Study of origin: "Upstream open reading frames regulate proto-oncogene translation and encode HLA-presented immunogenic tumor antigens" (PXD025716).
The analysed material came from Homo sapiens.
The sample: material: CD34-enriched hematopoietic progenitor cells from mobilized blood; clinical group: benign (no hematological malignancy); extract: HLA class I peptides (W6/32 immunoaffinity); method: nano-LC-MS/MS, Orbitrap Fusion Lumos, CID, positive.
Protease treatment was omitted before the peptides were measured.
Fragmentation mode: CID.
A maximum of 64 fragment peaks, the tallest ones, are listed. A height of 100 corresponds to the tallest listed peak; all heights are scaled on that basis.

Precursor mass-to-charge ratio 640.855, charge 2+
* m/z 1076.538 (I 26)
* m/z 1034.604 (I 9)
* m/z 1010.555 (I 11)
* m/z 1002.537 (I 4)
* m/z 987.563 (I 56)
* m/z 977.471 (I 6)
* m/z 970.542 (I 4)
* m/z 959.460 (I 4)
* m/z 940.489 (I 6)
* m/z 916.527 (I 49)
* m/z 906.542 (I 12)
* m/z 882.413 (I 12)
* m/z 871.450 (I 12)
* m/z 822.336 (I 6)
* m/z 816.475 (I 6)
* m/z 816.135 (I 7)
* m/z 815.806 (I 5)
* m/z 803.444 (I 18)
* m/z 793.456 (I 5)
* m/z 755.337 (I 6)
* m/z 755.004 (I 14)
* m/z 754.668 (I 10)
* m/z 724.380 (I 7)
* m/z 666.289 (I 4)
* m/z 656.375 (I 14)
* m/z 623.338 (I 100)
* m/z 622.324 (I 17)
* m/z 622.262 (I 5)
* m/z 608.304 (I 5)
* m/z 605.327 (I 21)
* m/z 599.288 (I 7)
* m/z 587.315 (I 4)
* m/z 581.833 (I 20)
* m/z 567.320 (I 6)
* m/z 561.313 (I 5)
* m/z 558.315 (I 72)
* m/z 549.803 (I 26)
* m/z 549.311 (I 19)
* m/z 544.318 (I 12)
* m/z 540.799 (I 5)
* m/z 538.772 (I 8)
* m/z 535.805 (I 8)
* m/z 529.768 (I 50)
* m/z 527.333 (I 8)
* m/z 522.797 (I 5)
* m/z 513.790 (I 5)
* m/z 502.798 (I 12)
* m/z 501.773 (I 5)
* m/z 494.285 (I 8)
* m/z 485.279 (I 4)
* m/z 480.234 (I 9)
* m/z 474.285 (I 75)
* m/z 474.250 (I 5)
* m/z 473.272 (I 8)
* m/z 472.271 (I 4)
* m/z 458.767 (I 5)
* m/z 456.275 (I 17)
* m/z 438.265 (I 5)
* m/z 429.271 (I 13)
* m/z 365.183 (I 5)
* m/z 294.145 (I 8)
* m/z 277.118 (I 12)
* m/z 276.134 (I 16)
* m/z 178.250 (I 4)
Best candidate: KRIEEFLAQF [near certain, 99%]
Modifications: none; Formula: C60H93N15O16; Theoretical neutral mass: 1279.6925 Da; Cleavages seen: 6 of 9; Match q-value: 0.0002; Organism: Homo sapiens; Precursor neutral mass: 1279.695 Da; Stretches of unproven order: K1-E4
Annotation: 294.15 is y2, 365.18 is y3, 527.33 is b4, 656.38 is b5, 803.44 is b6, 916.53 is b7, 458.77 is b7²⁺, 987.56 is b8, 494.29 is b8²⁺, 558.32 is b9²⁺, 276.13 is y2-H2O, 277.12 is y2-NH3, 608.30 is y5-NH3, 970.54 is b8-NH3, 485.28 is b8-H2O²⁺, 549.31 is b9-H2O²⁺, 549.80 is b9-NH3²⁺